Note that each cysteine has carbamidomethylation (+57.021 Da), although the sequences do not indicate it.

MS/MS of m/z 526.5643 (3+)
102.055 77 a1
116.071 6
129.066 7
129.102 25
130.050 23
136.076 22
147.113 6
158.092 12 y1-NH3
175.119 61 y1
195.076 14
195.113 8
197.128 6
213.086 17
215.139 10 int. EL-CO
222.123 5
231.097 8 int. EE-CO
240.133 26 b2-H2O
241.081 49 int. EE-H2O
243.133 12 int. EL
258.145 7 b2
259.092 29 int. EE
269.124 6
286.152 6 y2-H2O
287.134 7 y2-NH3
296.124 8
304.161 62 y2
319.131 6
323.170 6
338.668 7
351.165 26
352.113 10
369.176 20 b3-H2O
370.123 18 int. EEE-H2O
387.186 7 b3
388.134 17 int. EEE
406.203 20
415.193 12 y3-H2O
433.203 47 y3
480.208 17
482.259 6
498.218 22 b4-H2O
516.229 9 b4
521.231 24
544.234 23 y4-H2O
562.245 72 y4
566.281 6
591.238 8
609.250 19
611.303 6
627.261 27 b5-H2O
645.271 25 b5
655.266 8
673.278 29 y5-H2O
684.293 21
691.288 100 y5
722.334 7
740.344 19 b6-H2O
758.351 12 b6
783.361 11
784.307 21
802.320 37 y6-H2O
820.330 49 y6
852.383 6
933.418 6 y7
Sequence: EKEEELEEEEER (confidence 0.99)
Mods: none
Formula: C63H100N16O31
Monoisotopic mass: 1576.6740 Da
Mass error: -1.9 ppm
Explained intensity: 70%
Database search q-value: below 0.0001
Measured neutral mass: 1576.671 Da
Stretches of unproven order: E1-K2

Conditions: Sample details: organism: Arabidopsis thaliana; strain: Col-0; material: purified chloroplasts from rosette leaves; time: about 9 weeks after sowing; medium: potting mix, short day (10 h light); extract: PreOmics iST lysis, S-trap tryptic digest. Peptides were produced with trypsin as the protease. Fragmentation by HCD; spectra measured on Q Exactive HF.